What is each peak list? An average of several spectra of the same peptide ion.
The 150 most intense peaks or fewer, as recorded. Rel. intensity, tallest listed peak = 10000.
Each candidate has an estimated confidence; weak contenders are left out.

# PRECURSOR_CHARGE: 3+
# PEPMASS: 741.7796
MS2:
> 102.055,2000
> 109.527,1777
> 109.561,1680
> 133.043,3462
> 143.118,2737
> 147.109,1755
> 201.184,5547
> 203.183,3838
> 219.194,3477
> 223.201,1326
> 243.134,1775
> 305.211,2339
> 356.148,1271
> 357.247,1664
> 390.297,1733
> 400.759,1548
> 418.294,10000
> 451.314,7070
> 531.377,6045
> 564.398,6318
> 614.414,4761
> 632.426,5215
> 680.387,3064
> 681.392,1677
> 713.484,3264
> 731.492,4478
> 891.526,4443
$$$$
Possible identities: {"[iTRAQ8plex]-IITVC[Carbamidomethyl]LEGLENILK[iTRAQ8plex]": "99%"}
Mods: an iTRAQ 8-plex tag on the N-terminus, carbamidomethylation on C5 and an iTRAQ 8-plex tag on K14 | Molecular formula: C86[13C]14H175N23[15N]2O28S | Intensity explained: 67% | Backbone bonds with an ion: 7 of 13
Peaks accounted for: immonium E at 102.055; immonium C(cam) at 133.043; LE internal at 243.134; tag ion at 305.211; a1 at 390.297; b1 at 418.294; y1 at 451.314; b2 at 531.377; y2 at 564.398; b3-H2O at 614.414; b3 at 632.426; b4-H2O at 713.484; b4 at 731.492; b5 at 891.526

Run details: Sample origin: Arabidopsis thaliana. Acquired with HCD fragmentation.